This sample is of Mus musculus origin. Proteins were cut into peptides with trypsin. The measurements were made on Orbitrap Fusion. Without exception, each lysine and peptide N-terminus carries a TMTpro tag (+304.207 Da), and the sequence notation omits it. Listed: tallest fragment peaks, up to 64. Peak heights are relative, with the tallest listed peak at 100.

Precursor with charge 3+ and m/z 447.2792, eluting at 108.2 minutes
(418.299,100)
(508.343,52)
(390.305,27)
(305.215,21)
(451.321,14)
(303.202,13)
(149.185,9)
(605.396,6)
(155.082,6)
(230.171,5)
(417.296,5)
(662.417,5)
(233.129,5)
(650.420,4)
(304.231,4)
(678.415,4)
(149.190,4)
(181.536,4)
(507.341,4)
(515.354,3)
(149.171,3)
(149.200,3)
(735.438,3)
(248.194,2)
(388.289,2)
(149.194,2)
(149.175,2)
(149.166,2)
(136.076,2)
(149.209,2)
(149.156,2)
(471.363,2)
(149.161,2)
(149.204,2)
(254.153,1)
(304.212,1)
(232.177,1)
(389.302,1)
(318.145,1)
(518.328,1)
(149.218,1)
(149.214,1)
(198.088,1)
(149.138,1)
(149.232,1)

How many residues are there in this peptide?
Residue count: 7.

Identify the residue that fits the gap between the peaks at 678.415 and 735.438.
Gap 57.023: glycine (G), residue mass 57.021.

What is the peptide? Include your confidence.
LPYGPGK
Assignment confidence: firm

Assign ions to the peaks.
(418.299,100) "b(1)"
(508.343,52) "y(2)"
(390.305,27) "a(1)"
(305.215,21) "intact tag"
(451.321,14) "y(1)"
(303.202,13) "y(3)++"
(149.185,9) "?"
(605.396,6) "y(3)"
(155.082,6) "int(GP)"
(230.171,5) "?"
(417.296,5) "?"
(662.417,5) "y(4)"
(233.129,5) "?"
(650.420,4) "a(3)"
(304.231,4) "?"
(678.415,4) "b(3)"
(149.190,4) "?"
(181.536,4) "?"
(507.341,4) "?"
(515.354,3) "b(2)"
(149.171,3) "?"
(149.200,3) "?"
(735.438,3) "b(4)"
(248.194,2) "?"
(388.289,2) "?"
(149.194,2) "?"
(149.175,2) "?"
(149.166,2) "?"
(136.076,2) "immonium Y"
(149.209,2) "?"
(149.156,2) "?"
(471.363,2) "?"
(149.161,2) "?"
(149.204,2) "?"
(254.153,1) "?"
(304.212,1) "?"
(232.177,1) "?"
(389.302,1) "?"
(318.145,1) "int(PYG)"
(518.328,1) "?"
(149.218,1) "?"
(149.214,1) "?"
(198.088,1) "?"
(149.138,1) "?"
(149.232,1) "?"

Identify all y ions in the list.
y1, y2, y3 and y4.

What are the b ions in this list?
b1, b2, b3 and b4.

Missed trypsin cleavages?
None present.

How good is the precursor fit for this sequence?
Calculated m/z 447.2792 implies an error of +0.1 ppm.